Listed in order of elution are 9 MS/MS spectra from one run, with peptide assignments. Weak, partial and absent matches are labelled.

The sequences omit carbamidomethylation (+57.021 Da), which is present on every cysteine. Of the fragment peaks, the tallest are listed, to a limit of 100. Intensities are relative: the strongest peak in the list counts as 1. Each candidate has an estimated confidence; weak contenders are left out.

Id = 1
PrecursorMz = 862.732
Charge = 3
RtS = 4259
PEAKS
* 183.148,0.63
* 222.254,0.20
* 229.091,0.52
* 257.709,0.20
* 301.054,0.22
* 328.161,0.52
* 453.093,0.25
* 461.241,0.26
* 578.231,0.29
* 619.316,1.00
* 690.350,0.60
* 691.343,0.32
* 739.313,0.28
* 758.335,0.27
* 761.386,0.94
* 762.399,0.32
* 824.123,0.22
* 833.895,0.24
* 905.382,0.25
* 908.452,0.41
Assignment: no peptide assigned

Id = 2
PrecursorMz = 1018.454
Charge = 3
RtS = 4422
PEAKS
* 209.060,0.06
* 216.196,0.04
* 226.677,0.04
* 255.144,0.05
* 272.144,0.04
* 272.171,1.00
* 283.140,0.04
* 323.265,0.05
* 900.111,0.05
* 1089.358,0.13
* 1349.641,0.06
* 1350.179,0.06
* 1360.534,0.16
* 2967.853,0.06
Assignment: LDKQFSAFGVGATGGWAPSGGGPCGSCGDPR - 60%
Explained peaks:
y2-NH3	255.144
y2	272.171
y14	1360.534

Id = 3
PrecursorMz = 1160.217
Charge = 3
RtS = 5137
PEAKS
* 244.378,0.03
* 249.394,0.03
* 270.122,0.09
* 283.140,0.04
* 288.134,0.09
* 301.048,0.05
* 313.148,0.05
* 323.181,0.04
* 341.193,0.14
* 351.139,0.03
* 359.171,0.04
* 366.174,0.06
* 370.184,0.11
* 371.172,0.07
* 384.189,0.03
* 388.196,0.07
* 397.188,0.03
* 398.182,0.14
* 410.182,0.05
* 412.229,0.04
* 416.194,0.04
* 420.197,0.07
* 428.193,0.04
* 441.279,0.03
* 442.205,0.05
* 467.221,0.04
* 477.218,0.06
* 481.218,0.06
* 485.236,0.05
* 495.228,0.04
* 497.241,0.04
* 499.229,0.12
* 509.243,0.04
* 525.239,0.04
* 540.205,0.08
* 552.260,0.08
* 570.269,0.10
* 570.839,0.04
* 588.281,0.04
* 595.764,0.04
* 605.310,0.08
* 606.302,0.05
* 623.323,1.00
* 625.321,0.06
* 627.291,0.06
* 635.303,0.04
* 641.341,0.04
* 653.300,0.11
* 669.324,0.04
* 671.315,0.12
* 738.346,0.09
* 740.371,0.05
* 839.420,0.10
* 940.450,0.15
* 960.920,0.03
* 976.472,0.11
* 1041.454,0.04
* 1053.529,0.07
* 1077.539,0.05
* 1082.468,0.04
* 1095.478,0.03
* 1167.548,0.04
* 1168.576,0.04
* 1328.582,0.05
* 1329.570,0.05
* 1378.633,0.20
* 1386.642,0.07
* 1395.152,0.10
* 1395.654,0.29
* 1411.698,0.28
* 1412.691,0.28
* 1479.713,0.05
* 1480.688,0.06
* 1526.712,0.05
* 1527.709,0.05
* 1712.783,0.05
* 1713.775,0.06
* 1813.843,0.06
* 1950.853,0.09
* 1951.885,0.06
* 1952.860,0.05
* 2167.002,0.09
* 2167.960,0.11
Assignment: no peptide assigned

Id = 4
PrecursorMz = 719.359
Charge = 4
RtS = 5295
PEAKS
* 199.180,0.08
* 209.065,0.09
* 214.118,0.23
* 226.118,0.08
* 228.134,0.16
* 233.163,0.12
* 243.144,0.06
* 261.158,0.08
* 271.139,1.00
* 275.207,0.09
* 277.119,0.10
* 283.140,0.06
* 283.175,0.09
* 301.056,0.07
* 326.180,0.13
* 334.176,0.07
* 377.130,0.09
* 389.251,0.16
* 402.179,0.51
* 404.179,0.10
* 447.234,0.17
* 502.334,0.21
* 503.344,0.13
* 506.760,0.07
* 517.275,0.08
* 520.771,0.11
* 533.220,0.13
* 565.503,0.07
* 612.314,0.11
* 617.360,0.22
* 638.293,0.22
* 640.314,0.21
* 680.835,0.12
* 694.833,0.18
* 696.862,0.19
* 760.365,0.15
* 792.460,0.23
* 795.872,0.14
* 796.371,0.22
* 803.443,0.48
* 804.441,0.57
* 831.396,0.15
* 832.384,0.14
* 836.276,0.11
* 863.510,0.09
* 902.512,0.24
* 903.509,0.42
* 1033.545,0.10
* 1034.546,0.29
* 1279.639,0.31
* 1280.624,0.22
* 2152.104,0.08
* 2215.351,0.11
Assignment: no peptide assigned

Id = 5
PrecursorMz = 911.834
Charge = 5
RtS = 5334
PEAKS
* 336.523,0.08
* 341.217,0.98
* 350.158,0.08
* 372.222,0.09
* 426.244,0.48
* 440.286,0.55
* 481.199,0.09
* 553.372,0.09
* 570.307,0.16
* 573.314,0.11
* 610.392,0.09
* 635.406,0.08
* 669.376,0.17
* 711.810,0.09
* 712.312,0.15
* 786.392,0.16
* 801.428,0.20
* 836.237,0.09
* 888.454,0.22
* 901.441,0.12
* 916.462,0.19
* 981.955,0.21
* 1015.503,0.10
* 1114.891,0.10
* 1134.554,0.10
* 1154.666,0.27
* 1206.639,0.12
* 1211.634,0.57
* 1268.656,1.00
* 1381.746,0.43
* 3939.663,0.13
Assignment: none found
Some peaks fit a peptide that may have been co-isolated: VIQVIGPVVDVEFPPGR, charge 2, m/z 911.02; its peaks: b3 341.217, y4 426.244, b4 440.286, b5 553.372, y5 573.314, b6 610.392, y7 801.428, y11 1211.634, y12 1268.656, y13 1381.746

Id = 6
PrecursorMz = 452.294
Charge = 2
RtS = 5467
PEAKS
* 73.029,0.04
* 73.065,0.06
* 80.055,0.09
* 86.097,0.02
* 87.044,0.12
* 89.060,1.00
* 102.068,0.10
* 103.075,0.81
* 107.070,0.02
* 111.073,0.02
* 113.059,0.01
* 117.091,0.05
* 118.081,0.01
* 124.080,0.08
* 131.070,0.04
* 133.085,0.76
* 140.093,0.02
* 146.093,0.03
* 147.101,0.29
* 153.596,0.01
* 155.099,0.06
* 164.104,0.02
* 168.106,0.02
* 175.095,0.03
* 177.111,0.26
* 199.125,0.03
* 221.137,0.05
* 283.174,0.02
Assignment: unknown

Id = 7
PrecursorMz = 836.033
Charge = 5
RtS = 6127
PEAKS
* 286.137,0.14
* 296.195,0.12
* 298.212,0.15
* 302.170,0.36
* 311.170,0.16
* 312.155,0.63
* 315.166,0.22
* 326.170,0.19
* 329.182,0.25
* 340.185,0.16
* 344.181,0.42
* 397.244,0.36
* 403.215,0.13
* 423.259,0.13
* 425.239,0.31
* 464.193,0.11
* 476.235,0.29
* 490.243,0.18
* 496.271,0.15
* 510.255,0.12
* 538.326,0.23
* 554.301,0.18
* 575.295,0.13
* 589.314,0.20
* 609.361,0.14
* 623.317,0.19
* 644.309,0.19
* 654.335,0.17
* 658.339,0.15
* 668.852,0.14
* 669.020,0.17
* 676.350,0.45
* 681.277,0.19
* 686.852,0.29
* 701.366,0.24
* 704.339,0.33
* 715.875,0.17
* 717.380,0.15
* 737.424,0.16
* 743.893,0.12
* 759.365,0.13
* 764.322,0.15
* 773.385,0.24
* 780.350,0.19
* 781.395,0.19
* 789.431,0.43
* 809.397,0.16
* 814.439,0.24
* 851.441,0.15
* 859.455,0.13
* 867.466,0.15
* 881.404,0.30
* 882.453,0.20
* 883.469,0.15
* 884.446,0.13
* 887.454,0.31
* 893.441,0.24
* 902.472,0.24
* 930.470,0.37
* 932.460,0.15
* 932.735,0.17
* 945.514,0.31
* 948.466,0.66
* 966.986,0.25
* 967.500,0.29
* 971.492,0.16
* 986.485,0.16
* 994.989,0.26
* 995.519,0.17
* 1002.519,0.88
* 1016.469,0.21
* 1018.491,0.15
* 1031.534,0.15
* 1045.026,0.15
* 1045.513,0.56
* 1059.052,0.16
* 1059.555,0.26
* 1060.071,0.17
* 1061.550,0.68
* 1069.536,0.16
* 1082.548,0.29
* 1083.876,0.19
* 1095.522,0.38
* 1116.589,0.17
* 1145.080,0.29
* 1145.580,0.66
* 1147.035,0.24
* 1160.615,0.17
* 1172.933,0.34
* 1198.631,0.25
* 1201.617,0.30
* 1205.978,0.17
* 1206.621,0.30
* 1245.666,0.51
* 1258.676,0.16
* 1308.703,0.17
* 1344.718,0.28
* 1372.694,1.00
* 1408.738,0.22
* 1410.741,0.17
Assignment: no confident match

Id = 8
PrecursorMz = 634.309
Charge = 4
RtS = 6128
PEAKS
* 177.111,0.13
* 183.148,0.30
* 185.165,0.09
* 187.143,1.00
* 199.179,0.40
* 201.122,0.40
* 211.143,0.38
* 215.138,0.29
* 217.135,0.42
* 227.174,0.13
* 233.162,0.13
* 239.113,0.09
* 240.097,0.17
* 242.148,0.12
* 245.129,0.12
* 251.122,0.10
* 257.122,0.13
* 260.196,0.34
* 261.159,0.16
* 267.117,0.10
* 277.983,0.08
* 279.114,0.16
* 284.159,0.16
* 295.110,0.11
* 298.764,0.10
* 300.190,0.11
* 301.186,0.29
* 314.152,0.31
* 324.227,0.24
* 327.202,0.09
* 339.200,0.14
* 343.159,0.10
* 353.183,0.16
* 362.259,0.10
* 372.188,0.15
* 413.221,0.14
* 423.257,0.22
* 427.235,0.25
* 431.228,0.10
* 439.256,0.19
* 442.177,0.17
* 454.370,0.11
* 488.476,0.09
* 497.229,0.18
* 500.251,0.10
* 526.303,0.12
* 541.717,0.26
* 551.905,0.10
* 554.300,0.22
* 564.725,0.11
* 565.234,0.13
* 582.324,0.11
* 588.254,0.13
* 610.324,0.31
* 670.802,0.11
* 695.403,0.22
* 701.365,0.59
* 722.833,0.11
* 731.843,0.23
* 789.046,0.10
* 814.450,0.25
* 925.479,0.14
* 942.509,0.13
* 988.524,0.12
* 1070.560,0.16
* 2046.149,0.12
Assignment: no reliable match

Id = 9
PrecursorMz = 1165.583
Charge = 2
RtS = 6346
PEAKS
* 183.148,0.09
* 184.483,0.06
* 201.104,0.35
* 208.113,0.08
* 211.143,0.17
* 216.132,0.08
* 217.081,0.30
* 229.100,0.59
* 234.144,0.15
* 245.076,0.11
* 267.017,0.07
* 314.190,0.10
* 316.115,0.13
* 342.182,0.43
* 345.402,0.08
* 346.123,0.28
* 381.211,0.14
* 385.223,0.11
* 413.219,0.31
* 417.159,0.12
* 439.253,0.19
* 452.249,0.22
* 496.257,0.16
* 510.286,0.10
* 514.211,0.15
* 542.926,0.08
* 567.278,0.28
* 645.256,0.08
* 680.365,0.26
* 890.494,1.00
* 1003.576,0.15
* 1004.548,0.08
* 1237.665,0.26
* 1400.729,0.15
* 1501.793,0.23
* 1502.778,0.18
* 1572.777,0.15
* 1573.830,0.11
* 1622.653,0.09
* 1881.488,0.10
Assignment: no reliable match
Some peaks fit a peptide that may have been co-isolated: TDEAPMLATYSFLPIINAFSK, charge 2, m/z 1165.09; its peaks: b2 217.081, y2 234.144, b3 346.123, y3 381.211, b4 417.159, y4 452.249, b5 514.211, b6 645.256

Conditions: Source organism: Nitrospira moscoviensis. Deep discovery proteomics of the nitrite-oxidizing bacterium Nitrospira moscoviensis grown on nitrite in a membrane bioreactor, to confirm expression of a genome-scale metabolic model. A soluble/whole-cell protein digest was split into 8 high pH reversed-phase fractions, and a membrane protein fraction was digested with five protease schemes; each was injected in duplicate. Sample details: run type: fraction series; strain: M-1; genome: NZ_CP011801.1; material: cells; medium: NOB mineral salts medium with nitrite; setting: membrane bioreactor, steady state; extract: soluble protein fraction, high pH reversed-phase fractionated; fraction: high pH fraction 7. The digesting enzyme was trypsin. Run on Q Exactive.